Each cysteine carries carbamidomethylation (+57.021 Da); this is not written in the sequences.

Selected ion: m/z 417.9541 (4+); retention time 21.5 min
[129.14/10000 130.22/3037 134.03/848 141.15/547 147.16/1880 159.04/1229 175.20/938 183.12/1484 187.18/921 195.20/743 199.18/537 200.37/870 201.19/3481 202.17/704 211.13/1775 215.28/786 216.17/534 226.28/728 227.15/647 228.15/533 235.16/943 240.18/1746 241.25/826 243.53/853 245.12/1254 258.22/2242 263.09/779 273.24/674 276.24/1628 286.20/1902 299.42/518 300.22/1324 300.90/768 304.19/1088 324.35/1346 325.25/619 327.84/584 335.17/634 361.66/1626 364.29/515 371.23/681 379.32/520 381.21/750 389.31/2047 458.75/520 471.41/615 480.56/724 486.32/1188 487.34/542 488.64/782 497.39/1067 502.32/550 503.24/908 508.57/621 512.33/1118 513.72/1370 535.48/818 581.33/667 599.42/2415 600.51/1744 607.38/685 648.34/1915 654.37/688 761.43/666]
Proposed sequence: EAGDSGPLTELEHWK
Estimated probability: 0.80
Peaks accounted for: y1 +K (147.16), y4 +EHW (599.42), y4++ (300.22), b2 +EA (201.19), b3 +G (258.22), b8++ (364.29), y1-H2O (129.14), y4-H2O (581.33), b2-H2O (183.12), b3-H2O (240.18), imm W (159.04)

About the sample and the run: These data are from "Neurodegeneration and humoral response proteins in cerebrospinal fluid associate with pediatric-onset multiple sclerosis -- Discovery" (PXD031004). The origin of the sample is Homo sapiens. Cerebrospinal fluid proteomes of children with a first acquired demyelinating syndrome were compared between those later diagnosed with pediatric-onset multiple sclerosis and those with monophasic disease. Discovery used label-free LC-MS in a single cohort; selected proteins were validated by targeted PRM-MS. Conditions of this sample: material: cerebrospinal fluid; time: first demyelinating attack. The proteins underwent trypsin digestion. The peptides were measured on Orbitrap Fusion. Fragment m/z values are accurate only to about 0.5.